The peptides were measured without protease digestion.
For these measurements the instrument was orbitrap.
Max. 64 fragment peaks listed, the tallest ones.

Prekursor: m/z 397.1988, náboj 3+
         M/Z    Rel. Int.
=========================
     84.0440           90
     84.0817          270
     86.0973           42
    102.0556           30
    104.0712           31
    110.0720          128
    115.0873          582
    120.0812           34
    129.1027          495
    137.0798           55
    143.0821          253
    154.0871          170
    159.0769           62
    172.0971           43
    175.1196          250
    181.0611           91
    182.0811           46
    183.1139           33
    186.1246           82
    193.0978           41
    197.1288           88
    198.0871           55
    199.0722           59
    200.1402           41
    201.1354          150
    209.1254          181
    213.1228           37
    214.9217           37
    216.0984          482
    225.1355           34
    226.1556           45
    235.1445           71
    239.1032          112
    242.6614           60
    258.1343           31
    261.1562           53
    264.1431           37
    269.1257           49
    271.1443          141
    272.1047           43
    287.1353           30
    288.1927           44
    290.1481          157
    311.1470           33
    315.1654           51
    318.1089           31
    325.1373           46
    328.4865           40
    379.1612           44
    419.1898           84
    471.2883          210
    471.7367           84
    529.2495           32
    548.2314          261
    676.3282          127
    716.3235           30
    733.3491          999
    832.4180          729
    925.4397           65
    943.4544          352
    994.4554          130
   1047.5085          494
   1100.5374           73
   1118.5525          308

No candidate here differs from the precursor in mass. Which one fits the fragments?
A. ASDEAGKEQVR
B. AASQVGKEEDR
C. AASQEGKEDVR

B fits best.

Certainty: 0.99
Fragment ions:
84.0440  E-H2O immonium
84.0817  K-NH3 immonium
102.0556  E immonium
115.0873  a2
143.0821  b2
159.0769  int. AS
175.1196  y1
186.1246  int. GK
198.0871  int. SQ-H2O
216.0984  int. SQ
269.1257  int. ASQ-H2O
287.1353  int. ASQ
290.1481  y2
315.1654  int. SQV
419.1898  y3
471.7367  y8-H2O^2+
548.2314  y4
676.3282  y5
716.3235  y6-NH3
733.3491  y6
832.4180  y7
943.4544  y8-NH3
1047.5085  y9
1100.5374  y10-H2O
1118.5525  y10